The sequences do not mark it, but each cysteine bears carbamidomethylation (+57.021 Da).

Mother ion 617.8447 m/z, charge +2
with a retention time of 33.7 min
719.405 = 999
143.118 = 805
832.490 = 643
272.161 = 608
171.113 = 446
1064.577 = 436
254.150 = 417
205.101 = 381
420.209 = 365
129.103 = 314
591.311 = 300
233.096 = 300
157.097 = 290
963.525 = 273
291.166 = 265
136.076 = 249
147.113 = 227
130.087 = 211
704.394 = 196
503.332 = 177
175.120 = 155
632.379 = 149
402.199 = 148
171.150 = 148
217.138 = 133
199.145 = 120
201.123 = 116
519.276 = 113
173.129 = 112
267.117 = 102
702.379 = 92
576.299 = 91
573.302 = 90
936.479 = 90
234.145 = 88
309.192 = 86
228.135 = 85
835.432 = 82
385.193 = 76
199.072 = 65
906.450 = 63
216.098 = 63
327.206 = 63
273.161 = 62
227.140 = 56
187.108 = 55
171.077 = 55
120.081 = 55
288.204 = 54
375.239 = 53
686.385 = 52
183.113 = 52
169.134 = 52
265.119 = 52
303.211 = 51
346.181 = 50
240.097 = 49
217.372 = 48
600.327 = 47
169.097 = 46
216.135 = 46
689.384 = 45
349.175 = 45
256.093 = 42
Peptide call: AVTMISESLRK
Estimated confidence: almost certain
Mods: none
Elemental formula: C52H95N15O17S
Precursor mass error: -0.2 ppm
Intensity explained: 61%
Bond coverage: 8 of 10
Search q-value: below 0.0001
Taxon: Proteus mirabilis
Precursor neutral mass: 1233.675 Da
Order not shown by the fragments: A1-V2, S8-L9
Assigned peaks: 147.113 is y_1 | 303.211 is y_2 | 503.332 is y_4 | 632.379 is y_5 | 719.405 is y_6 | 832.490 is y_7 | 963.525 is y_8 | 1064.577 is y_9 | 171.113 is b_2 | 272.161 is b_3 | 129.103 is y_1-H2O | 130.087 is y_1-NH3 | 702.379 is y_6-NH3 | 254.150 is b_3-H2O | 385.193 is b_4-H2O | 143.118 is a_2 | 173.129 is internal-VT-CO | 183.113 is internal-VT-H2O | 201.123 is internal-VT | 205.101 is internal-TM-CO | 233.096 is internal-TM | 346.181 is internal-TMI

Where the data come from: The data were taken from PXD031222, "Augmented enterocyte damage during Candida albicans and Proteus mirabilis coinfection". Species in the dataset: Candida albicans and Proteus mirabilis HI4320. The proteins underwent trypsin digestion. These spectra were measured on Q Exactive HF.